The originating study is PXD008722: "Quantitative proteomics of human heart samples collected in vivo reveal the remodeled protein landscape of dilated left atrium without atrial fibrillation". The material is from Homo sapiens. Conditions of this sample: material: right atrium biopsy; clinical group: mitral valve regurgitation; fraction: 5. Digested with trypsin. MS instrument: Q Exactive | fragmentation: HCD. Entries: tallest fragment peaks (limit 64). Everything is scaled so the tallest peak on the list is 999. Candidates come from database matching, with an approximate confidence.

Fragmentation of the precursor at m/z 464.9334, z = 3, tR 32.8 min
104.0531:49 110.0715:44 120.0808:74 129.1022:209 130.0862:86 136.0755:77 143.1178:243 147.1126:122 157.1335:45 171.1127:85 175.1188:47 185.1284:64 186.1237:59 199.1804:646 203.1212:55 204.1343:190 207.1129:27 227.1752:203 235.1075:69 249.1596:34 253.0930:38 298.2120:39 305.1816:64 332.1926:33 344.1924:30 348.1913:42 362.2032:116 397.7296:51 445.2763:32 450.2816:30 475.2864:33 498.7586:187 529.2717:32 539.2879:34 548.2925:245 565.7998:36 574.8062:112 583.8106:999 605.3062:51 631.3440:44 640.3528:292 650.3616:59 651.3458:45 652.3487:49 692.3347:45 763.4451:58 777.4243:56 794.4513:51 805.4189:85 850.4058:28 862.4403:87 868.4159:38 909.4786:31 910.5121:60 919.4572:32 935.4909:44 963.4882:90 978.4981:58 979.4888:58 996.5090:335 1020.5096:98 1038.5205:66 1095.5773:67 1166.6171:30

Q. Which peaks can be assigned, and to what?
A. 147.1126: y1; 204.1343: y2; 305.1816: y3; 362.2032: y4; 475.2864: y5; 794.4513: y7; 397.7296: y7 2+; 909.4786: y8; 996.5090: y9; 498.7586: y9 2+; 1095.5773: y10; 548.2925: y10 2+; 1166.6171: y11; 583.8106: y11 2+; 640.3528: y12 2+; 227.1752: b2; 298.2120: b3; 129.1022: y1-H2O; 130.0862: y1-NH3; 186.1237: y2-H2O; 344.1924: y4-H2O; 777.4243: y7-NH3; 978.4981: y9-H2O; 979.4888: y9-NH3; 539.2879: y10-H2O 2+; 574.8062: y11-H2O 2+; 631.3440: y12-H2O 2+; 199.1804: a2; 143.1178: int AV-CO; 157.1335: int LA-CO; 171.1127: int AV; 185.1284: int LA; 136.0755: immonium Y

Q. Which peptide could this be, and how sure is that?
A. LLAVSDRYLGTGK
Match confidence: 99%